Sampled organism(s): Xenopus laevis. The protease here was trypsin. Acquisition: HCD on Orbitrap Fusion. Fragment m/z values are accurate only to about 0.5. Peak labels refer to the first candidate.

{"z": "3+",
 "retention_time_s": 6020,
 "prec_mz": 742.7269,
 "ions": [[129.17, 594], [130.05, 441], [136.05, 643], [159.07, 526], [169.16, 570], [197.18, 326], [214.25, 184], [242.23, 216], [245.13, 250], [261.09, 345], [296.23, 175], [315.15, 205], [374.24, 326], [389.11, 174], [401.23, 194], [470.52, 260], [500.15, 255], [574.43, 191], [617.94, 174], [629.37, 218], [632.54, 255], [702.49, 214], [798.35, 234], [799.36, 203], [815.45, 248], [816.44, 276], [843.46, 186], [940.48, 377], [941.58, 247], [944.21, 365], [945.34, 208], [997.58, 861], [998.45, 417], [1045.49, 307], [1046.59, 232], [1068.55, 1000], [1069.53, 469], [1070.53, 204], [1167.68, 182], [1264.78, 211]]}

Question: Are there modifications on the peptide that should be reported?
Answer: Nope.

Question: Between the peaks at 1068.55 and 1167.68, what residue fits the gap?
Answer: Between the peaks lies a gap of 99.13, matching valine (V), for which the residue mass is 99.07.

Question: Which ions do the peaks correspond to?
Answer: y3 +LIR 401.23 | y5 +EV 629.37 | y5(2+) 315.15 | y7 +VD 843.46 | y8 +P 940.48 | y9 +G 997.58 | y10 +A 1068.55 | y11 +V 1167.68 | y12 +P 1264.78 | y8+i 941.58 | y9+i 998.45 | y10+i 1069.53

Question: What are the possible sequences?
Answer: {"TGSLMQASWPVAGPVDEVLIR": "99%"}

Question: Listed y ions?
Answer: y3, y5, y7, y8, y9, y10, y11 and y12.

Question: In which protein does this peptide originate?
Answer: Leucine--tRNA ligase, cytoplasmic (lars1.L, Q6AX83), residues 879 to 899.

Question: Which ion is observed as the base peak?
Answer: m/z 1068.55 is assigned as y10, that is, the last 10 residues (AGPVDEVLIR), charge 1+.